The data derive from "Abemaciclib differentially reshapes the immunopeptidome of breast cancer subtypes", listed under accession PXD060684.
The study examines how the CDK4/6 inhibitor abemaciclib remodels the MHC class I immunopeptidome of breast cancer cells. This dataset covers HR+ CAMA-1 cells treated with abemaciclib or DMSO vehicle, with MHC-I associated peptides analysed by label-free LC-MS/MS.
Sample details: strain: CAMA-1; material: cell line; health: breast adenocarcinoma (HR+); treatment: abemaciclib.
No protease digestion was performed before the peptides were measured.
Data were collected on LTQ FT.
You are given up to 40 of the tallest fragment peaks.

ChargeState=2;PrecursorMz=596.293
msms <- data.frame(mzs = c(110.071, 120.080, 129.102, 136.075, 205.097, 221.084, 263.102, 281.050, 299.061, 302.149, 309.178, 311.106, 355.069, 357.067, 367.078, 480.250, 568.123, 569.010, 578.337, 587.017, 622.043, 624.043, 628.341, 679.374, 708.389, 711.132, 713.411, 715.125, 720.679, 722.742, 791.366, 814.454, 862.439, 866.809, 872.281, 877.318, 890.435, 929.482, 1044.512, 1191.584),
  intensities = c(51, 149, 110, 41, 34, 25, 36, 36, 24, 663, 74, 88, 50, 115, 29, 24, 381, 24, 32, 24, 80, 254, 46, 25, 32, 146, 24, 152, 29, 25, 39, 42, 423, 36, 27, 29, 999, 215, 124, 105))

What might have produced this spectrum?
FDDTVRGVPW 0.99

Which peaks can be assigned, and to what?
* 205.097 = y1
* 302.149 = y2
* 713.411 = y6
* 814.454 = y7
* 929.482 = y8
* 1044.512 = y9
* 263.102 = b2
* 791.366 = b7
* 890.435 = b8
* 862.439 = a8
* 1191.584 = p
* 120.080 = imm F

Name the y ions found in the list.
y1, y2, y6, y7, y8 and y9.

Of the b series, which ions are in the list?
b2, b7 and b8.

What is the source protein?
Trefoil factor 1 (TFF1, P04155), residues 58 to 67.